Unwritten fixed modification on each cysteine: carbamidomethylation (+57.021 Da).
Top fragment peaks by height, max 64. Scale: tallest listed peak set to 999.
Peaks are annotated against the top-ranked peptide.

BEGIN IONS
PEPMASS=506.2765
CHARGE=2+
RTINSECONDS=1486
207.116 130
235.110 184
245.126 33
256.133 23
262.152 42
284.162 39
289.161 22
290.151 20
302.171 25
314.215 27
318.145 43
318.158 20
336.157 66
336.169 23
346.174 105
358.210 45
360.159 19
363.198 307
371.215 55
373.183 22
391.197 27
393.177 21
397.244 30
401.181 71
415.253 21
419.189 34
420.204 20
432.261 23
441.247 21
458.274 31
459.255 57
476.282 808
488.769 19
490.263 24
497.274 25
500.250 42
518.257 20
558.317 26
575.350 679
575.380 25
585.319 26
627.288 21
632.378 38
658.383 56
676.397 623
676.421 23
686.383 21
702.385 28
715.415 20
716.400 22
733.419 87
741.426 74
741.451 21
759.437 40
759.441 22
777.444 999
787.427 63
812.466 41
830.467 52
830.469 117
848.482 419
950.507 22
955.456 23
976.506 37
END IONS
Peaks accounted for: 262.152 is y2, 363.198 is y3, 476.282 is y4, 575.350 is y5, 676.397 is y6, 777.444 is y7, 848.482 is y8, 235.110 is b2, 336.157 is b3, 245.126 is y2-NH3, 346.174 is y3-NH3, 458.274 is y4-H2O, 459.255 is y4-NH3, 658.383 is y6-H2O, 759.437 is y7-H2O, 830.469 is y8-H2O, 318.145 is b3-H2O, 419.189 is b4-H2O, 518.257 is b5-H2O, 497.274 is parent-H2O^2+, 284.162 is internal TTV-H2O, 302.171 is internal TTV, 415.253 is internal TTVI
Hits:
1. YATTVITSR (0.99)
Modified residues: none | Elemental formula: C44H74N12O15 | Error: -1.2 ppm | Share of listed intensity explained: 77% | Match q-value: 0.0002 | Observed mass: 1010.538 Da | Residues whose order the peaks leave open: S8-R9

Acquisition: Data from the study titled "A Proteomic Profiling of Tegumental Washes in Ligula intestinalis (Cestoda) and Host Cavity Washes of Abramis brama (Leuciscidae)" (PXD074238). Recorded for this sample: extract: PBS wash with protease inhibitors. The sample was digested using trypsin. What were the spectra measured on? timsTOF Pro.